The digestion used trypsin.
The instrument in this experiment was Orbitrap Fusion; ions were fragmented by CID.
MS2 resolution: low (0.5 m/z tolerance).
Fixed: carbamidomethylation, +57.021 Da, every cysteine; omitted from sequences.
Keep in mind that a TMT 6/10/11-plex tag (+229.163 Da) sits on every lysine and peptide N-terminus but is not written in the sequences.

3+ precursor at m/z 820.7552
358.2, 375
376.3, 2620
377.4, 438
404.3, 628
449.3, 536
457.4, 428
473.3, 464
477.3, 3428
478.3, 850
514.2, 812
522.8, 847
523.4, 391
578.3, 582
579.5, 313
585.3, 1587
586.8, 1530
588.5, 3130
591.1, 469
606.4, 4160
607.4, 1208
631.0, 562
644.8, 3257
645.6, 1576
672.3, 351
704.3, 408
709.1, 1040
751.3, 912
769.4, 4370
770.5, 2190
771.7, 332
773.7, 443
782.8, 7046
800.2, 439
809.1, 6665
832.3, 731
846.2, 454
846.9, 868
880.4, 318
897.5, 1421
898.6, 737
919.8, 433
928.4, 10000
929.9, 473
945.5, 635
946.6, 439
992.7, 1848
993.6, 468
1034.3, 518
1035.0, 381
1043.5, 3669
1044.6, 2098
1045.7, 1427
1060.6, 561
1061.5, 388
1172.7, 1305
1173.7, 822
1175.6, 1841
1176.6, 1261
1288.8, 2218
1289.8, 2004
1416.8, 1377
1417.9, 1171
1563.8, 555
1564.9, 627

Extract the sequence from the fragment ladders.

The 3+ precursor ion, m/z 820.7552, has neutral mass 2459.244 Da.

In the y series, reading runs from the C-terminus and begins at water plus a proton (19.018):
y1 376.3: +357.3 = K(+229.16)
y2 477.3: +101.0 = T
y3 606.4: +129.1 = E
y4 769.4: +163.0 = Y
y5 897.5: +128.1 = Q
y7 1172.7: +275.2 = a gap that could be C(+57.02) + D, or F + Q, or M(+15.99) + Q
Final y -> MH+: 1287.6 = a gap, left open

Start at 1.007 (a proton) and follow the b series from the N-terminus:
b1 358.2: +357.2 = Q with the terminal +229.16
b2 457.4: +99.2 = V
b3 585.3: +127.9 = Q
b4 672.3: +87.0 = S
b5 832.3: +160.0 = C(+57.02)
b6 945.5: +113.2 = L/I
b7 1060.6: +115.1 = D
b8 1175.6: +115.0 = D
b9 1288.8: +113.2 = L/I
b10 1416.8: +128.0 = Q
b11 1563.8: +147.0 = F

Sequence matched: QVQSCLDDIQFQYETK (theoretical mass 2459.241 Da). Note that the steps do not separate L from I.

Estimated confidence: 0.99
Explained peaks: b1 (358.2), y1 (376.3), y1 M+1 (377.4), y5++ (449.3), b2 (457.4), y2 (477.3), y2 M+1 (478.3), y6++ (522.8), b8-H2O++ (579.5), b3 (585.3), y7++ (586.8), b8++ (588.5), y3 (606.4), y3 M+1 (607.4), b9++ (644.8), b4 (672.3), b10++ (709.1), y4 (769.4), y4 M+1 (770.5), b11++ (782.8), b5 (832.3), y5 (897.5), y5 M+1 (898.6), b13++ (928.4), b6 (945.5), b6 M+1 (946.6), b14++ (992.7), b15++ or b7-NH3 (1043.5), b7 (1060.6), b7 M+1 (1061.5), y7 (1172.7), y7 M+1 (1173.7), b8 (1175.6), b8 M+1 (1176.6), b9 (1288.8), b9 M+1 (1289.8), b10 (1416.8), b10 M+1 (1417.9), b11 (1563.8), b11 M+1 (1564.9)